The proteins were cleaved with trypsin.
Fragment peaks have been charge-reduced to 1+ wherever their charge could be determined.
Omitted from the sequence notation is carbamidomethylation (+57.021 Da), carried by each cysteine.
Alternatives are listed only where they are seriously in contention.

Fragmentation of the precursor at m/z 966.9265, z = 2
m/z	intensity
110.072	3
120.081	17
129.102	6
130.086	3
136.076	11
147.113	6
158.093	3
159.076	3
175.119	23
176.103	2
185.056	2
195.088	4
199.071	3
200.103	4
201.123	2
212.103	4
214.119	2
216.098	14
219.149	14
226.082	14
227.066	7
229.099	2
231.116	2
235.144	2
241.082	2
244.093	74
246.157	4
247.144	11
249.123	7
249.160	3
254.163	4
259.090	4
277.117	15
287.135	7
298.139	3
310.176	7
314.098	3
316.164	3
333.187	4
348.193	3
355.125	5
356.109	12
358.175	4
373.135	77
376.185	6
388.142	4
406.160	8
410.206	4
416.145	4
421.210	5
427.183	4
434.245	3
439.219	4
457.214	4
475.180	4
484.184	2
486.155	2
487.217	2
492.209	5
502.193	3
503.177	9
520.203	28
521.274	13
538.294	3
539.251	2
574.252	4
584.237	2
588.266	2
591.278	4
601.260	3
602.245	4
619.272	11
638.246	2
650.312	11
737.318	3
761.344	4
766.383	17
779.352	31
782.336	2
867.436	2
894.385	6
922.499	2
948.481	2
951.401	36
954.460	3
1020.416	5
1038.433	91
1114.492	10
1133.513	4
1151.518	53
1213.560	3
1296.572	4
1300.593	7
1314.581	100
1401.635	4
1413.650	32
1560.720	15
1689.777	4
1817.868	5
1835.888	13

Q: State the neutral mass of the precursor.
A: Neutral mass: 1931.838 Da; formula: (m/z − 1.00728) × 2.

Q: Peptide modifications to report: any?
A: No, nothing to report.

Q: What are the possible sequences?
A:
1) NEEFVYISGDEESTSAR (prob. 0.99)

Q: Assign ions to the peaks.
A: y(12) (1314.58), y(10) (1038.43), b(3) (373.14), b(2) (244.09), y(11) (1151.52), y(9) (951.40), y(13) (1413.65), y(7) (779.35), b(4) (520.20), y(1) (175.12), imm(F) (120.08), internal EF (277.12), y(14) (1560.72), b(2)-H2O (226.08), a(2) (216.10), internal FV-CO (219.15), b(3)-NH3 (356.11), imm(Y) (136.08), y(6) (650.31), b(5) (619.27), internal FV (247.14), b(4)-NH3 (503.18), internal EEF (406.16), internal EF-CO (249.12), b(2)-NH3 (227.07), internal EFV (376.19), y(8) (894.39), y(10)-H2O (1020.42), b(3)-H2O (355.13), a(4) (492.21), internal YISG (421.21), internal FVY (410.21), y(3) (333.19), y(2) (246.16), a(5) (591.28), y(12)-H2O (1296.57), internal EFV-H2O (358.18), y(11)-H2O (1133.51), y(7)-H2O (761.34), b(5)-NH3 (602.25), b(4)-H2O (502.19), y(1)-NH3 (158.09), internal SA (159.08), b(5)-H2O (601.26), y(3)-NH3 (316.16), b(6) (782.34), internal IS (201.12), internal EFVY (539.25)

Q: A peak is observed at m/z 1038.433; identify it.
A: At m/z 1038.433: y(10), corresponding to the last 10 residues (SGDEESTSAR), charge 1+.

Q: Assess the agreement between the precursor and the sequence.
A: The m/z should be 966.9265 in theory, so the error is 0.0 ppm.